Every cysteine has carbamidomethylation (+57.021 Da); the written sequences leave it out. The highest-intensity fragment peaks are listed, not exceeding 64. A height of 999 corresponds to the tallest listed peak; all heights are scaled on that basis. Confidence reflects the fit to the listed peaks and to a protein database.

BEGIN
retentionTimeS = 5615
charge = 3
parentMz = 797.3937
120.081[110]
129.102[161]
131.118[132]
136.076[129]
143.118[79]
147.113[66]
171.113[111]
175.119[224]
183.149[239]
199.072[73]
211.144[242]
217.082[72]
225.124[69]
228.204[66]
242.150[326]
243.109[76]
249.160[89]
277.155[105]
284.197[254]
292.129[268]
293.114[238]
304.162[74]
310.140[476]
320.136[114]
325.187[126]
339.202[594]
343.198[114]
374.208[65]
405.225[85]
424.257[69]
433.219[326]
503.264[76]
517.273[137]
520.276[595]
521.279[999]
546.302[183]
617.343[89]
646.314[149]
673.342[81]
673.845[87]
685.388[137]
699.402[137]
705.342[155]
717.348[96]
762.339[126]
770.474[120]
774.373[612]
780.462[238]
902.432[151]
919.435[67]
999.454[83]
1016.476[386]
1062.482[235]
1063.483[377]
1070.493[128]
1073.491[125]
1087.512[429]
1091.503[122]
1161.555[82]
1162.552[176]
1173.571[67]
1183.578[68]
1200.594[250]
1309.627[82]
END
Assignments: y1 (175.119), b2-NH3 (225.124), b2 (242.150), internal-VIA (284.197), y2 (304.162), b3-H2O (325.187), b3 (343.198), b4-H2O (424.257), y4 (517.273), y5 (646.314), y6 (717.348), y7 (774.373), y8 (902.432), y9-NH3 (999.454), y9 (1016.476), y10-NH3 (1070.493), b11-H2O (1073.491), y10 (1087.512), b11 (1091.503), y11-NH3 (1183.578), y11 (1200.594)
Likeliest peptide: LQTVTGSGMSEVIANQGAENVER (prob. 0.99)
Mods: none
Formula: C97H164N30O38S
Explained intensity: 33%
Bond coverage: 13 of 22
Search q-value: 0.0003
Protein match: Exportin-T (XPOT, O43592)
Location: 802-824
Protein's organism: Homo sapiens
Specificity: one end was not made by the enzyme
Stretches of unproven order: L1-Q2, V4-E11, N20-V21

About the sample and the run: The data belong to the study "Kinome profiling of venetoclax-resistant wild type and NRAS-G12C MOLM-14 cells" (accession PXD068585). This sample is of Homo sapiens origin. The enzyme used for digestion was trypsin. The measurements used Q Exactive HF as the mass spectrometer and HCD for fragmentation.